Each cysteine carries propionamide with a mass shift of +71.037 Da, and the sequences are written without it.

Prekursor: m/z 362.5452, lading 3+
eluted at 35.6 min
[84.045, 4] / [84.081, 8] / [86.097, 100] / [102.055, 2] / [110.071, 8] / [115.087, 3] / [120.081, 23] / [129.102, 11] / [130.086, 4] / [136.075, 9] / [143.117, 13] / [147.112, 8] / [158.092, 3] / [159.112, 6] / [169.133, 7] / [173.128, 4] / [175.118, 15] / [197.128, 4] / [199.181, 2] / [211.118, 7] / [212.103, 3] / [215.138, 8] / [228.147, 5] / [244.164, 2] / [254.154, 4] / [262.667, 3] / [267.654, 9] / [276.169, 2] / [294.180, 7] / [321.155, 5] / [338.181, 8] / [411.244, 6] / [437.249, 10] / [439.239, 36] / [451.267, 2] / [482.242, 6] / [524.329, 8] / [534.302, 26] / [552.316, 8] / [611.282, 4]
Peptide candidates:
- ARPNIPVYR 99%
Modified residues: none; Molecular formula: C49H80N16O12; Precursor error: -0.4 ppm; Intensity explained: 63%; Bonds covered: 6 of 8; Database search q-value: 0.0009; Source protein: N-acetylgalactosamine-6-sulfatase (GALNS, P34059); Location: 174-182; Taxon: Homo sapiens; Stretches of unproven order: A1-R2, P3-N4
Peak assignments: imm L/I 86.097, b4 439.239, y4 534.302, y1 175.118, y3 437.249, imm Y 136.075, y4++ 267.654, y2 338.181, internal-PV-CO 169.133, b2-NH3 211.118, a4 411.244, y2-NH3 321.155, b2 228.147, internal-PV 197.128, internal-PN 212.103, y1-NH3 158.092

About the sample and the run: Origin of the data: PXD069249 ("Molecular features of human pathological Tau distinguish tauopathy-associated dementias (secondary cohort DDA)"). Biological source: Homo sapiens. Cleaved with trypsin. Tandem mass spectra were obtained on Q Exactive HF by means of HCD fragmentation.